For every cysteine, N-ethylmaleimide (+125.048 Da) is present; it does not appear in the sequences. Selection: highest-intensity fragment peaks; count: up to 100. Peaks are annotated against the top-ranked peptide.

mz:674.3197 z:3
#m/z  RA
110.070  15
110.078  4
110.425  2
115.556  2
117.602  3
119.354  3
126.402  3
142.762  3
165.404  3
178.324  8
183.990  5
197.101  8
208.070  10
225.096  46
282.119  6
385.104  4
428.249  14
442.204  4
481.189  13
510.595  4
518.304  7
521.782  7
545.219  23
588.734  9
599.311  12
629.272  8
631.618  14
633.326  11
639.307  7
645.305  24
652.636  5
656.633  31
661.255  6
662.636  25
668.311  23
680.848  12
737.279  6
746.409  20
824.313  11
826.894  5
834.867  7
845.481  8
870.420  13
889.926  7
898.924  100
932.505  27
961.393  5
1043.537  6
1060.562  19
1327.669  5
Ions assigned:
518.30,y4
633.33,y5 +D
746.41,y6 +I
845.48,y7 +V
932.51,y8 +S
1060.56,y9 +Q
599.31,y10(2+) +H
680.85,y11(2+) +Y
826.89,y13(2+) +YE
870.42,y14(2+) +S
898.92,y15(2+) +G
645.31,y16(3+) +H
225.10,b2 +SH
282.12,b3 +G
661.26,b6 +SYE
824.31,b7 +Y
481.19,b8(2+) +H
545.22,b9(2+) +Q
588.73,b10(2+) +S
1043.54,y9-NH3
521.78,y9-H2O(2+)
889.93,y15-H2O(2+)
629.27,b11-H2O(2+)
197.10,a2
668.31,p-H2O(3+)
428.25,QSVI internal
110.07,H immonium
Leading candidate: SHGSYEYHQSVIDNTRK
Estimated confidence: 99%
Alternative assignments: -
Modified residues: none; Monoisotopic mass: 2019.9399 Da; Matched intensity: 74%; Backbone bonds with an ion: 12 of 16; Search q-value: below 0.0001; Observed mass: 2019.937 Da

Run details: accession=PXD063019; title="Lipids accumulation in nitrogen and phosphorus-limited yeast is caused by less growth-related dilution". The study covers Yarrowia lipolytica and Rhodotorula toruloides. Experimental condition: strain: IFO0880; material: cells; method: label-free data-dependent acquisition, Orbitrap Fusion Lumos. enzyme=trypsin. Ion dissociation was performed by HCD.